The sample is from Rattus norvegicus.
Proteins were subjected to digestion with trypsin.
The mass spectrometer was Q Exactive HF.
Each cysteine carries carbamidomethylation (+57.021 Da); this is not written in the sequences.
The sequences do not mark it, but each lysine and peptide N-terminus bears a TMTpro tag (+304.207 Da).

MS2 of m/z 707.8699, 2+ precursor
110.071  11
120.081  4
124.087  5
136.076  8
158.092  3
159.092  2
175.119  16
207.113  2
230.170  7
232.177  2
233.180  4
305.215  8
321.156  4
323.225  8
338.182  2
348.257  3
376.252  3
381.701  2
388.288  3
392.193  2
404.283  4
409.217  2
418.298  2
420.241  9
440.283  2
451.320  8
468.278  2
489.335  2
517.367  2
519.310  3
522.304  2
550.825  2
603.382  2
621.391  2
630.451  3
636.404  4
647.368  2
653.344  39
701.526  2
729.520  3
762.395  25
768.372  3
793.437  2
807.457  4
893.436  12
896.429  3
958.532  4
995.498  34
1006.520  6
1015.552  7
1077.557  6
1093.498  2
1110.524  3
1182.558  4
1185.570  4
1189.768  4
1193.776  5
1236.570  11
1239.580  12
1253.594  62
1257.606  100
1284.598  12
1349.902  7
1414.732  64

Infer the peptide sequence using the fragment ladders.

Precursor (2+) at m/z 707.8699: neutral mass 1413.725 Da.

Take water plus a proton (19.018) as the start and read the y series from the C-terminus:
y1 175.119: +156.101 = R
y2 338.182: +163.063 = Y
y3 409.217: +71.035 = A
y4 522.304: +113.087 = L/I
y5 653.344: +131.040 = M
y6 768.372: +115.028 = D
y7 896.429: +128.057 = Q
y8 995.498: +99.069 = V
What remains between the final y ion and the whole peptide (MH+)? 419.23 = D with the terminal +304.21

Reading from the N-terminal end, the b series starts at a proton (1.007):
b1 420.241: +419.234 = D with the terminal +304.21
b2 519.310: +99.069 = V
b3 647.368: +128.058 = Q
b4 762.395: +115.027 = D
b5 893.436: +131.041 = M
b6 1006.520: +113.084 = L/I
b7 1077.557: +71.037 = A
The last b ion falls 319.16 short of MH+ minus water, which corresponds to a gap consistent with R + Y

It matches DVQDMLAYR, which is 1413.725 Da by calculation. Note that the steps do not separate L from I.

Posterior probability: 0.99
Ions assigned: 136.08 -> immonium Y, 158.09 -> y1-NH3, 175.12 -> y1, 305.22 -> cleaved tag, 321.16 -> y2-NH3, 338.18 -> y2, 392.19 -> y3-NH3, 409.22 -> y3, 420.24 -> b1, 519.31 -> b2, 522.30 -> y4, 647.37 -> b3, 653.34 -> y5, 762.40 -> b4, 768.37 -> y6, 893.44 -> b5, 896.43 -> y7, 995.50 -> y8, 1006.52 -> b6, 1077.56 -> b7, 1414.73 -> precursor